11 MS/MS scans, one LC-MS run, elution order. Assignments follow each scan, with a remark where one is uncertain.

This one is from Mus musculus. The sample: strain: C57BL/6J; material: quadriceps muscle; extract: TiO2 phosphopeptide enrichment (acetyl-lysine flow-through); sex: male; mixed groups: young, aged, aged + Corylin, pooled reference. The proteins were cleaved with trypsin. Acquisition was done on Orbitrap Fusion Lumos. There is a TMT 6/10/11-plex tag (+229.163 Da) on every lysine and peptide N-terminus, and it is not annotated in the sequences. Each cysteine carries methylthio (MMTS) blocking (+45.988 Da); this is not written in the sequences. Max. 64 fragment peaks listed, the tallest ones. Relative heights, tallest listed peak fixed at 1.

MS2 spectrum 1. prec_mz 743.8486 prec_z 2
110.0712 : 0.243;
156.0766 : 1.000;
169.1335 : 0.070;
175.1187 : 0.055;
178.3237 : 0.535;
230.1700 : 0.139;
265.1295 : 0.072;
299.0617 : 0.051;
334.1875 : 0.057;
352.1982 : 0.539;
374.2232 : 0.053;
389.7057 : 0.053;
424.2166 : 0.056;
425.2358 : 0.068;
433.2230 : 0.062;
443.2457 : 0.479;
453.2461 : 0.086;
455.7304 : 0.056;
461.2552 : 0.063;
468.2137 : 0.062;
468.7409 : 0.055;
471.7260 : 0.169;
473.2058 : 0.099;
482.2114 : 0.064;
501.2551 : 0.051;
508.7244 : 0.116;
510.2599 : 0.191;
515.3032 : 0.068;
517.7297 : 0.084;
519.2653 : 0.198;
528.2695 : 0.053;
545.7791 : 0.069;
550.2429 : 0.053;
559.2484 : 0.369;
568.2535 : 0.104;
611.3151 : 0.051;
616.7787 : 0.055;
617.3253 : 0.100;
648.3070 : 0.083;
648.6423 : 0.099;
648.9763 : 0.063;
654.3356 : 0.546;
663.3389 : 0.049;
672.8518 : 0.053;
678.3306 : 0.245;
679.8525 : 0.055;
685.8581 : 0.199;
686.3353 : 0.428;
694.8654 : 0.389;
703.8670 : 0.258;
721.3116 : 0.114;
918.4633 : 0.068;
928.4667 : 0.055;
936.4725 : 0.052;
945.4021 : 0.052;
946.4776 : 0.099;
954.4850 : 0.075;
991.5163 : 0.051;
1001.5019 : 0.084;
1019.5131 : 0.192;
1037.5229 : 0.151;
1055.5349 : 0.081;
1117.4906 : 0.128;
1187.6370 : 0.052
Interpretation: GSS(+79.97)PTHSATPVH
Certainty: 95%
Not ruled out: n/a
Annotation:
ion	m/z
imm(H)	110.0712
y1+	156.0766
intact tag	230.1700
y3-H2O+	334.1875
y3+	352.1982
b2+	374.2232
b6-H3PO4++	389.7057
b7-H3PO4++	433.2230
b3-H3PO4+	443.2457
y4+	453.2461
b8-H3PO4++	468.7409
b7-H2O++	473.2058
b7++	482.2114
b8-H2O++	508.7244
b8++	517.7297
b9-H3PO4++	519.2653
b9-H2O++	559.2484
b9++	568.2535
y6+	611.3151
b10++	616.7787
b11-H3PO4++	617.3253
precursor-H3PO4++	694.8654
b5-H2O+	721.3116
y9-H2O+	928.4667
b8-H3PO4+	936.4725
b7-H2O+	945.4021
y9+	946.4776
b9-H3PO4+	1037.5229
b9-H2O+	1117.4906

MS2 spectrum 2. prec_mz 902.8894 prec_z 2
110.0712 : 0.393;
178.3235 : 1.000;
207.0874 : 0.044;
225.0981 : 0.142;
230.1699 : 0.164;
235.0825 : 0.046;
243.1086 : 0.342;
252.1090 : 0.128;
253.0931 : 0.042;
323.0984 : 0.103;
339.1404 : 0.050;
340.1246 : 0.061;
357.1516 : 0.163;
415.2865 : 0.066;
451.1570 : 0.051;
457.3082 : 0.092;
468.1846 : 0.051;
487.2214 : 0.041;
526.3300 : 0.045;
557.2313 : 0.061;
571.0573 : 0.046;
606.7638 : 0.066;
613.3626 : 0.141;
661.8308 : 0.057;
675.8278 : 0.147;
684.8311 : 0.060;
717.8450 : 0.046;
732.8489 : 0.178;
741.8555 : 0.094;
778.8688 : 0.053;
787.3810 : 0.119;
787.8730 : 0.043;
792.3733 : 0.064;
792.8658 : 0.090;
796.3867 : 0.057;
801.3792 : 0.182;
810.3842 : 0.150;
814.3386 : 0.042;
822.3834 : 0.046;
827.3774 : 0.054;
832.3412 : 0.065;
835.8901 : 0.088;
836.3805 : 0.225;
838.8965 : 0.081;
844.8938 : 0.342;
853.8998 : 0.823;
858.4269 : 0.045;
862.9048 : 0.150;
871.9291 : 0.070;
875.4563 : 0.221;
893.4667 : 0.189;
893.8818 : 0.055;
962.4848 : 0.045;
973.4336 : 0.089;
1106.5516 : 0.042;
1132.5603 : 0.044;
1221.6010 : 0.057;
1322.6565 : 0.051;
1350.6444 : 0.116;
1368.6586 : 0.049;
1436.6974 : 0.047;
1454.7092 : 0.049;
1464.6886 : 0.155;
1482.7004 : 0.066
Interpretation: ARS(+79.97)SFDSSTAENHS
Certainty: 60%
Not ruled out: ARSS(+79.97)FDSSTAENHS, 40%
Annotation, assuming the first:
ion	m/z
imm(H)	110.0712
y2-H2O+	225.0981
intact tag	230.1699
y2+	243.1086
internal NH	252.1090
y3-H2O+	339.1404
y3-NH3+	340.1246
y3+	357.1516
b2+	457.3082
y4-H2O+	468.1846
b3-H3PO4+	526.3300
y5+	557.2313
b4-H3PO4+	613.3626
b11-H3PO4++	675.8278
b12-H3PO4++	732.8489
b13-H3PO4++	801.3792
y8-H2O+	814.3386
y8+	832.3412
precursor-H3PO4++	853.8998
b6-H3PO4+	875.4563
precursor-H2O++	893.8818
b7-H3PO4+	962.4848
b6+	973.4336
b10-H3PO4+	1221.6010
b11-H3PO4+	1350.6444
b12-H3PO4+	1464.6886

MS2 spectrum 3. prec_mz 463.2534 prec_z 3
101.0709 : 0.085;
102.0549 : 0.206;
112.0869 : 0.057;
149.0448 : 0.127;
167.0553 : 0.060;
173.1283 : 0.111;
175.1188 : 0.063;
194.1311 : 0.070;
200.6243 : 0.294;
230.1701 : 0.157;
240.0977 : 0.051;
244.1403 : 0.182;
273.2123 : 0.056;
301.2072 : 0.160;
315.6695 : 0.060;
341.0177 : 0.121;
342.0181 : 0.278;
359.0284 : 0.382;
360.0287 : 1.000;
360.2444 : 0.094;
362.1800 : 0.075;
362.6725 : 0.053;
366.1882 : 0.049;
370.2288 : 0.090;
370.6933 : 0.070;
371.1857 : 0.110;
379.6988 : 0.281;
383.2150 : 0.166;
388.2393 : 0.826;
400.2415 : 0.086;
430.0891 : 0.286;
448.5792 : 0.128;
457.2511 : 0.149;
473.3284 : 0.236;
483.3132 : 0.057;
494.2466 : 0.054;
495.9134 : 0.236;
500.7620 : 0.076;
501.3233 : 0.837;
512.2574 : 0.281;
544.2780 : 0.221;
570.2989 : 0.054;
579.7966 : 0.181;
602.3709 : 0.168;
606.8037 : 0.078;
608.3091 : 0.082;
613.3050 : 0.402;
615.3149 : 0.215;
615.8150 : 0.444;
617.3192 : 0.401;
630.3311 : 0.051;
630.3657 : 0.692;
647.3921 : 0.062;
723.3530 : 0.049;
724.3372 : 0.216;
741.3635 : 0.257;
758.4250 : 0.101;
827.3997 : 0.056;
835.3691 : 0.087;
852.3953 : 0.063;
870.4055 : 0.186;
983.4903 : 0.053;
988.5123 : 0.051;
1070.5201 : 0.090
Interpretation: ASLEQTERS(-18.01)R
Certainty: 90%
Not ruled out: n/a
Annotation:
ion	m/z
imm(Q)	101.0709
imm(E)	102.0549
imm(R-NH3)	112.0869
y1+	175.1188
y3++	200.6243
intact tag	230.1701
y2+	244.1403
a1+	273.2123
b1+	301.2072
y5++	315.6695
a2+	360.2444
b2-H2O+	370.2288
y6-H2O++	370.6933
y6-NH3++	371.1857
y6++	379.6988
y3-NH3+	383.2150
b2+	388.2393
y3+	400.2415
precursor-H2O+++	457.2511
a3+	473.3284
b3-H2O+	483.3132
y8++	500.7620
b3+	501.3233
y4-NH3+	512.2574
y9++	544.2780
a4+	602.3709
y5-NH3+	613.3050
y5+	630.3311
b4+	630.3657
y6-NH3+	741.3635
b5+	758.4250
y7-NH3+	870.4055
y8-NH3+	983.4903
b7+	988.5123
y9-NH3+	1070.5201

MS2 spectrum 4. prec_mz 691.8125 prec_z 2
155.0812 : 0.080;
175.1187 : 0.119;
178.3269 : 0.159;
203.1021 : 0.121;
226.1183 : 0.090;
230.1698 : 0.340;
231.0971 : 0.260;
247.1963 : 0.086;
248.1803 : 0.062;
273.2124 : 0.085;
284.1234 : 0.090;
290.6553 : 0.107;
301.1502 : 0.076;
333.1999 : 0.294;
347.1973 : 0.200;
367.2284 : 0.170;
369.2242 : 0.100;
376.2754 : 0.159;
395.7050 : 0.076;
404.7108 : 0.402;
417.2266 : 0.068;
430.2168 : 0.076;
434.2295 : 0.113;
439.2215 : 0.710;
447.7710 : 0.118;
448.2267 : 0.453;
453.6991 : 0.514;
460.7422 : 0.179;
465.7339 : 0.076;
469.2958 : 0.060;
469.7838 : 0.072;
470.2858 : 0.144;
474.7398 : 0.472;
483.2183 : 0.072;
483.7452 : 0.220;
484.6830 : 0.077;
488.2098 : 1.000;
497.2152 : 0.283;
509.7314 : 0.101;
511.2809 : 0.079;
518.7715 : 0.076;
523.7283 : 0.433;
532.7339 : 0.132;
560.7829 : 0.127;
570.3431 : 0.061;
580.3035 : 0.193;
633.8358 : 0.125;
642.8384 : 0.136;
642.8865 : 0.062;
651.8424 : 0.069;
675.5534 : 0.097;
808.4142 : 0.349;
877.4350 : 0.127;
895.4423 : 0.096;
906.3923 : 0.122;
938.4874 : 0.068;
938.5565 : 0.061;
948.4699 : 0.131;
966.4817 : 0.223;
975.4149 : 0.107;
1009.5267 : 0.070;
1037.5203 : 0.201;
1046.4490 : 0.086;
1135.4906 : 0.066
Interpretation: HSGS(+79.97)LDSAATQ
Certainty: 95%
Not ruled out: n/a
Annotation:
ion	m/z
intact tag	230.1698
y2-NH3+	231.0971
y3-H2O+	301.1502
b5-H3PO4++	347.1973
b1+	367.2284
b6-H3PO4++	404.7108
b7-H3PO4++	448.2267
b6++	453.6991
b8-H3PO4++	483.7452
b7-H2O++	488.2098
b7++	497.2152
b3+	511.2809
b8-H2O++	523.7283
b8++	532.7339
b4-H3PO4+	580.3035
b6-H3PO4+	808.4142
b7-H3PO4+	895.4423
b6+	906.3923
b8-H3PO4+	966.4817
b7-H2O+	975.4149
b9-H3PO4+	1037.5203
b8-H2O+	1046.4490
b9+	1135.4906

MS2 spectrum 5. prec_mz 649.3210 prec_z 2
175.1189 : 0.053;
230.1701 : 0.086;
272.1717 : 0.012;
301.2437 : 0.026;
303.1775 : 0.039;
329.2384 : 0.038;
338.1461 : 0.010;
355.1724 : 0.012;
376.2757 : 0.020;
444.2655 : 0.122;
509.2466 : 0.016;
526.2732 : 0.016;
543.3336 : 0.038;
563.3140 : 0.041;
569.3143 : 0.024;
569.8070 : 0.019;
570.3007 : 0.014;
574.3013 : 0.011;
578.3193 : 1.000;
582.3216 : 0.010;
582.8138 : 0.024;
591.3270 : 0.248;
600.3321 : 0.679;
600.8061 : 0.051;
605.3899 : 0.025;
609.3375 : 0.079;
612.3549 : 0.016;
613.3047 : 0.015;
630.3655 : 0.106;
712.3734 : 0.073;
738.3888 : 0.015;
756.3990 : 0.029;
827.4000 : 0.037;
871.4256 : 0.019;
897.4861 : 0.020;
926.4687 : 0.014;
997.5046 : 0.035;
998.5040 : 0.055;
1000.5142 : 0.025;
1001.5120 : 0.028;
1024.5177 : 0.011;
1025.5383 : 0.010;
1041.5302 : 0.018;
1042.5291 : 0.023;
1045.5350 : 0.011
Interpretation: VDVSPTS(+79.97)QR
Certainty: 60%
Not ruled out: VDVSPT(+79.97)SQR, 35%
Annotation, assuming the first:
ion	m/z
y1+	175.1189
intact tag	230.1701
a1+	301.2437
y2+	303.1775
b1+	329.2384
b2+	444.2655
b3+	543.3336
y5-H3PO4+	570.3007
precursor-H3PO4++	600.3321
b4-H2O+	612.3549
b4+	630.3655
y7-H3PO4+	756.3990
y8-H3PO4+	871.4256
b7-H3PO4+	897.4861
b8-H3PO4+	1025.5383

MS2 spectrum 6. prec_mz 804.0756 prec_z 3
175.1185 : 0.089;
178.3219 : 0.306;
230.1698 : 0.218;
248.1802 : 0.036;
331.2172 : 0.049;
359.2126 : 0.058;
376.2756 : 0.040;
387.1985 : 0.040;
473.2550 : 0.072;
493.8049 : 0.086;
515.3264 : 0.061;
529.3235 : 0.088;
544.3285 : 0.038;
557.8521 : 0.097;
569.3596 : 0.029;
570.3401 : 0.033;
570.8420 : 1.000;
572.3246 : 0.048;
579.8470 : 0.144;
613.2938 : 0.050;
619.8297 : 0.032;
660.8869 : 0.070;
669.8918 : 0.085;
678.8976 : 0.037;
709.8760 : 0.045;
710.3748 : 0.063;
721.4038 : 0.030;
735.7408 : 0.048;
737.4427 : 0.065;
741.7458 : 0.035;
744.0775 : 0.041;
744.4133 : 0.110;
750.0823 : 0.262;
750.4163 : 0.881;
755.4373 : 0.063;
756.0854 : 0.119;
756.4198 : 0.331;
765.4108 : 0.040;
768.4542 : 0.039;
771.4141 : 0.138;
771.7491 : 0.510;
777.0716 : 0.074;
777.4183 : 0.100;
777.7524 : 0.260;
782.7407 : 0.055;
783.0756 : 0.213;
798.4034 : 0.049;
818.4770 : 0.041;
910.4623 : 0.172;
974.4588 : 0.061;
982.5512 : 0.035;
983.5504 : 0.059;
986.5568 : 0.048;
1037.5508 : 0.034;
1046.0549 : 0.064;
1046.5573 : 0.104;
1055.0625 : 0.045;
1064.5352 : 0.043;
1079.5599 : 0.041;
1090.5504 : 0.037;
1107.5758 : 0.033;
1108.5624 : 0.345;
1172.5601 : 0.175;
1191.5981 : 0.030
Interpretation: ENVGKAT(+79.97)PTPVTPEM(+15.99)QR at M+1
Certainty: 45%
Not ruled out: ENVGKATPTPVT(+79.97)PEM(+15.99)QR at M+1, 15%; ENVGKATPTPVT(+79.97)PEM(+15.99)Q(+0.98)R, 5%; anything else, 35%
Annotation, assuming the first:
ion	m/z
y1+	175.1185
intact tag	230.1698
a1+	331.2172
b1+	359.2126
b2+	473.2550
b5++	493.8049
b6++	529.3235
a3+	544.3285
b7-H3PO4++	570.8420
b3+	572.3246
b7++	619.8297
b9-H3PO4++	669.8918
b9-H2O++	709.8760
b9-H2O++ iso1	710.3748
b12-H3PO4++	818.4770
y10-CH4SO+	1107.5758

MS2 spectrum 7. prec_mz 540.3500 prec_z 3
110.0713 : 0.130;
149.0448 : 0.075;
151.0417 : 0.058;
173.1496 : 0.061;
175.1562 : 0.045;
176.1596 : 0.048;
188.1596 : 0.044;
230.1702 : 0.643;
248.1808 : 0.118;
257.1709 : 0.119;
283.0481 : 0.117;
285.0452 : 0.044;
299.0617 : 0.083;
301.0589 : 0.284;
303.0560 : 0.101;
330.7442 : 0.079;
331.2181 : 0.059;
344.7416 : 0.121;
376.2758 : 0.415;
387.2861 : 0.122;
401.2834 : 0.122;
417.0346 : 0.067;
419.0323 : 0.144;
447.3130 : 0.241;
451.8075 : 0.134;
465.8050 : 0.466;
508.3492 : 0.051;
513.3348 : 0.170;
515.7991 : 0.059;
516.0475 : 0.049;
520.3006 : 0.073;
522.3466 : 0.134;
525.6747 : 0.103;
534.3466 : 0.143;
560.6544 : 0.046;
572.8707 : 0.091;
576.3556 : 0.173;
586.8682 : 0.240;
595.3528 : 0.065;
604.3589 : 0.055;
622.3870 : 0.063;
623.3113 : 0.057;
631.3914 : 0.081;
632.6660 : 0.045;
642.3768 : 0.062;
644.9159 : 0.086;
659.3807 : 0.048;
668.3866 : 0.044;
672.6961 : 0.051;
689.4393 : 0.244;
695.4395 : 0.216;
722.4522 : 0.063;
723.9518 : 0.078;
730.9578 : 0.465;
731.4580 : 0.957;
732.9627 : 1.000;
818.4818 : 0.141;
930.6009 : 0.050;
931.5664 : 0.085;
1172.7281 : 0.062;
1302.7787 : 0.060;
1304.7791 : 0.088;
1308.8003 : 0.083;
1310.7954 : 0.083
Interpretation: TKIQ(+0.98)LEAK
Certainty: 99%
Not ruled out: n/a
Annotation:
ion	m/z
intact tag	230.1702
b1+	331.2181
b2++	344.7416
y1+	376.2758
b3++	401.2834
y2+	447.3130
b4++	465.8050
b5++	522.3466
precursor-H2O+++	534.3466
y3+	576.3556
b6++	586.8682
b7++	622.3870
y7++	644.9159
y4+	689.4393
y5+	818.4818
b4+	930.6009
y6+	931.5664
b6+	1172.7281

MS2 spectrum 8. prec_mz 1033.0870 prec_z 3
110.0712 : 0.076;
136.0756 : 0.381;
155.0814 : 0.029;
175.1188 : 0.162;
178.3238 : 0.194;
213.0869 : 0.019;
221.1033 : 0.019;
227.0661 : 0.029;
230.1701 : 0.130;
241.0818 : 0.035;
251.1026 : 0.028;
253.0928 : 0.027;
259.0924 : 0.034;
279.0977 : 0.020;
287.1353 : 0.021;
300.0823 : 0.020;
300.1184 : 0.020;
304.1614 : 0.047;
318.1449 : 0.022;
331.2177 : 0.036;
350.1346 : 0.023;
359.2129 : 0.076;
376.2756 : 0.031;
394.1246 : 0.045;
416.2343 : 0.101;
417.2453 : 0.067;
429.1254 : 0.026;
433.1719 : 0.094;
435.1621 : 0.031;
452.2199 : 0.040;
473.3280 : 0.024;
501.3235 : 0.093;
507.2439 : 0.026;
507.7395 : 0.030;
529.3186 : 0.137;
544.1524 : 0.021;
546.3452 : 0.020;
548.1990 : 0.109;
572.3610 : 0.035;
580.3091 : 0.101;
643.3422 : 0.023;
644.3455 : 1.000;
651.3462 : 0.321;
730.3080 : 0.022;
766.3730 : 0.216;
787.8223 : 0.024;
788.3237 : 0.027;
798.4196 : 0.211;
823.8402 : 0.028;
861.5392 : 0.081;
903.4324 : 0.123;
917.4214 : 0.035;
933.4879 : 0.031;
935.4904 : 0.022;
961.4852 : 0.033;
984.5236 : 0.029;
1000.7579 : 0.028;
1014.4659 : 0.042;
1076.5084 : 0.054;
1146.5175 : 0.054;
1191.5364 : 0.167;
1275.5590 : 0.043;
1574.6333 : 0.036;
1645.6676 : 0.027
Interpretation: EGIN(+0.98)PGY(+79.97)DDYADSDEDQHDAYLER
Certainty: 70%
Not ruled out: EGINPGYDDYADS(+79.97)DEDQHDAYLER at M+1, 20%
Annotation, assuming the first:
ion	m/z
imm(H)	110.0712
imm(Y)	136.0756
internal PG	155.0814
y1+	175.1188
internal N(+0.98)P	213.0869
intact tag	230.1701
internal DY-CO	251.1026
internal HD	253.0928
internal DY	279.0977
y2-NH3+	287.1353
y2+	304.1614
a1+	331.2177
internal DYA	350.1346
b1+	359.2129
internal DDY	394.1246
b2+	416.2343
y3+	417.2453
y7++	452.2199
a3+	501.3235
y8-H2O++	507.2439
y8-NH3++	507.7395
b3+	529.3186
y4+	580.3091
b4+	644.3455
y5+	651.3462
y12-H2O++	730.3080
y6+	766.3730
y13-H2O++	787.8223
y13-H2O++ iso1	788.3237
b6+	798.4196
y7+	903.4324
y8-NH3+	1014.4659
y9+	1146.5175
y10+	1275.5590
y13-H2O+	1574.6333
y14-H2O+	1645.6676

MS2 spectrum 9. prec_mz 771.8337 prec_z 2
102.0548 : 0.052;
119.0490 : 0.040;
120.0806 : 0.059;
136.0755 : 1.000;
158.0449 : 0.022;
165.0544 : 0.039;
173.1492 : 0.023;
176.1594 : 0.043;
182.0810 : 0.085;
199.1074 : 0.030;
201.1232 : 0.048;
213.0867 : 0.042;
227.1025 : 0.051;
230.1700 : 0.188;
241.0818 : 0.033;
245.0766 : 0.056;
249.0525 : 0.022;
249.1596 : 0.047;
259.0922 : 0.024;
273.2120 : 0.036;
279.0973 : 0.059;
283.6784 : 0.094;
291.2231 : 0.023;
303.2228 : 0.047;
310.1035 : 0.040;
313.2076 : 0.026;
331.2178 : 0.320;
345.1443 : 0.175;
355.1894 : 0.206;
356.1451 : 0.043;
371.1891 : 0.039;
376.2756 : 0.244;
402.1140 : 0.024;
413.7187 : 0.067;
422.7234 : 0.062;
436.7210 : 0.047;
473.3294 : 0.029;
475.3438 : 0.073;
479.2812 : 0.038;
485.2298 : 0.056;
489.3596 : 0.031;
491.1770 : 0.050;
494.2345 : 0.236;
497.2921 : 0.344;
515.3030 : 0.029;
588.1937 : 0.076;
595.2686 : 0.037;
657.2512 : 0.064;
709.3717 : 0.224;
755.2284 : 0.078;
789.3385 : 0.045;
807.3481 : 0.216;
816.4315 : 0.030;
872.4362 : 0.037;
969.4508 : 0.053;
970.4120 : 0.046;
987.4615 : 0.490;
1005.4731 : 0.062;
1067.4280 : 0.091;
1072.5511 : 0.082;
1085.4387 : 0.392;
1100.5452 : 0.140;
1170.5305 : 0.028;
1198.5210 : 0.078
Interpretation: TPS(+79.97)PDYDLYY
Certainty: 99%
Not ruled out: n/a
Annotation:
ion	m/z
imm(Y)	136.0755
y1+	182.0810
internal PD	213.0867
intact tag	230.1700
internal DY	279.0973
a1+	303.2228
b1+	331.2178
y2+	345.1443
internal PDYD	491.1770
b3-H3PO4+	497.2921
b3+	595.2686
b5-H3PO4+	709.3717
internal PS(+79.97)PDYD	755.2284
b5-H2O+	789.3385
b5+	807.3481
b6-H3PO4+	872.4362
b6+	970.4120
b7-H3PO4+	987.4615
b7-H2O+	1067.4280
b7+	1085.4387
b8-H3PO4+	1100.5452
a8+	1170.5305
b8+	1198.5210

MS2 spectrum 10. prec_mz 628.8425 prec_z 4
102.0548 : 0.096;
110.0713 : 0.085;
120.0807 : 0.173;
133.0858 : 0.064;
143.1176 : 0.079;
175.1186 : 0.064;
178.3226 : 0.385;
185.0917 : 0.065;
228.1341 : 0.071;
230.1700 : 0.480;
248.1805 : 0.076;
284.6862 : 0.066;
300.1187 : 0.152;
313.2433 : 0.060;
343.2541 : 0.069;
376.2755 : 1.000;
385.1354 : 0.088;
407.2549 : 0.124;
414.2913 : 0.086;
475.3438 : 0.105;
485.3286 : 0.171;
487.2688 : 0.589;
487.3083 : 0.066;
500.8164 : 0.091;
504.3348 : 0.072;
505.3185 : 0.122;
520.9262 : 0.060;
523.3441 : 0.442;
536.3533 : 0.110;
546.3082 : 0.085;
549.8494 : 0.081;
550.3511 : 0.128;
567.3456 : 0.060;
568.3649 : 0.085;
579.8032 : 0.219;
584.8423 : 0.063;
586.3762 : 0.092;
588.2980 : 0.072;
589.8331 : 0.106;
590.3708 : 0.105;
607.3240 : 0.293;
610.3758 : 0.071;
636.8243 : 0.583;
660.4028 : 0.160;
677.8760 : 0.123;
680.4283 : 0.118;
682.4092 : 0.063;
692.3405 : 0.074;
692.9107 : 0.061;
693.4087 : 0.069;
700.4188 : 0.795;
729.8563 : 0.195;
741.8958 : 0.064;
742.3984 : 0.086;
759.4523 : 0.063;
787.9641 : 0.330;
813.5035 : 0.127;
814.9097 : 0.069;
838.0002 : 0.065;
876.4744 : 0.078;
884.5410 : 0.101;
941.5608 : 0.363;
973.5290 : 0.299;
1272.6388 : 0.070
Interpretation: IAATNLAGIGQ(+0.98)PSDPSEHFK
Certainty: 90%
Not ruled out: n/a
Annotation:
ion	m/z
imm(E)	102.0548
imm(H)	110.0713
imm(F)	120.0807
internal PS	185.0917
internal NL	228.1341
intact tag	230.1700
internal PSD	300.1187
b1+	343.2541
y1+	376.2755
b2+	414.2913
b3+	485.3286
y6++	487.2688
y2+	523.3441
b4-H2O+	568.3649
b4+	586.3762
y8++	588.2980
y9++	636.8243
y3+	660.4028
b5-H2O+	682.4092
y10-H2O++	692.3405
b5+	700.4188
y11++	729.8563
b6+	813.5035
y13++	814.9097
y5+	876.4744
b7+	884.5410
b8+	941.5608
y6+	973.5290
y9+	1272.6388

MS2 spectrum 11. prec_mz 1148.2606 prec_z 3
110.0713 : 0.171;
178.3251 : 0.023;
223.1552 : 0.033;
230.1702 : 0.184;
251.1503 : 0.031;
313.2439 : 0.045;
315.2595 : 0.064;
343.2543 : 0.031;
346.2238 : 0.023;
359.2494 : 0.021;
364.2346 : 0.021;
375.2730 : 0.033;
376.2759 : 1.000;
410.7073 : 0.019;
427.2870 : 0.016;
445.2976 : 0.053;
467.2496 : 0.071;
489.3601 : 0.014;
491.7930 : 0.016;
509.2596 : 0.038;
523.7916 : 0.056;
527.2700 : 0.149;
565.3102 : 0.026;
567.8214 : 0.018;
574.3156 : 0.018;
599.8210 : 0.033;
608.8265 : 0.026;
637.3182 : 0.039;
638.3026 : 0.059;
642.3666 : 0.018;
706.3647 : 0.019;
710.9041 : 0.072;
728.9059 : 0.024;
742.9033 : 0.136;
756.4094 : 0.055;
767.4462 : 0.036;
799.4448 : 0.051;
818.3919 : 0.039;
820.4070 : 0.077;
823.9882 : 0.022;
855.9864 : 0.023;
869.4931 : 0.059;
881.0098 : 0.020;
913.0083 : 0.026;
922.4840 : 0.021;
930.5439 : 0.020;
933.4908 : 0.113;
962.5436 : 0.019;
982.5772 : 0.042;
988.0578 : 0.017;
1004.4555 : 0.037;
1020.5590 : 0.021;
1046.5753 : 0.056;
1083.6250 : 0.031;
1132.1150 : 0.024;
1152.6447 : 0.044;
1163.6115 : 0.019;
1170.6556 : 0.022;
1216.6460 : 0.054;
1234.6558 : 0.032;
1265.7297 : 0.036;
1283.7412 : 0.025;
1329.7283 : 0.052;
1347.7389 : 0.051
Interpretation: IM(+15.99)SENLLTSIHILNVDTADIGEYQCK at M+2
Certainty: 95%
Not ruled out: n/a
Annotation:
ion	m/z
imm(H)	110.0713
internal IH-CO	223.1552
intact tag	230.1702
internal IH	251.1503
a1+	315.2595
b1+	343.2543
y1-NH3+	359.2494
internal IHI	364.2346
y1+	376.2759
b4-CH4SO+	642.3666
b4+	706.3647
b11++	742.9033
b5-CH4SO+	756.4094
b12++	799.4448
b5+	820.4070
b13++	855.9864
b6-CH4SO+	869.4931
b14++	913.0083
b6+	933.4908
b15++	962.5436
b7-CH4SO+	982.5772
b7+	1046.5753
b8-CH4SO+	1083.6250
b19++	1163.6115
b9-CH4SO+	1170.6556
b9-H2O+	1216.6460
b9+	1234.6558
b10-CH4SO+	1283.7412
b10-H2O+	1329.7283
b10+	1347.7389